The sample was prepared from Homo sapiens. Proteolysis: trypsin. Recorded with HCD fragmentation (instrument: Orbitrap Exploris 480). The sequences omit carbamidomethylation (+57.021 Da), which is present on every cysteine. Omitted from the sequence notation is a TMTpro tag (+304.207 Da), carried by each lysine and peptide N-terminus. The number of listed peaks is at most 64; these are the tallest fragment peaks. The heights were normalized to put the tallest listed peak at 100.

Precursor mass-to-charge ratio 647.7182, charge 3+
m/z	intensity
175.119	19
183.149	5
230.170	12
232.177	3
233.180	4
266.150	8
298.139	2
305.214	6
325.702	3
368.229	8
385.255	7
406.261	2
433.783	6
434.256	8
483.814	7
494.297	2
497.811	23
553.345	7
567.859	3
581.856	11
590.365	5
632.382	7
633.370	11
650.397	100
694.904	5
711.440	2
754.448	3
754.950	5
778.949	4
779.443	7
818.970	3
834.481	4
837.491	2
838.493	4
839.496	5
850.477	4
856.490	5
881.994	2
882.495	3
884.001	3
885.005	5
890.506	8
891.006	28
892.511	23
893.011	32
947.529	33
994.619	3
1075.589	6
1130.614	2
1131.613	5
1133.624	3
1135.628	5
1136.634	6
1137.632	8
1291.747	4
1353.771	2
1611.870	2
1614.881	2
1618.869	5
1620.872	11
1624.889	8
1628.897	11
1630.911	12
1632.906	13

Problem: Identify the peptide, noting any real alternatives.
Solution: {"EKQPAEPPAPLR": "secure"}

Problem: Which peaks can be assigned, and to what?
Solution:
650.397  y6
947.529  y9
497.811  b3++
175.119  y1
633.370  y6-NH3
581.856  b5++
368.229  y3-NH3
434.256  b1
266.150  internal PPA
779.443  y7
385.255  y3
553.345  y5
433.783  b2++
305.214  intact tag
1075.589  y10
694.904  b7++
754.950  y11++ 13C
850.477  y8
1291.747  b6
778.949  b9++
754.448  y11++
994.619  b3
325.702  y6++
406.261  a1
298.139  internal PAE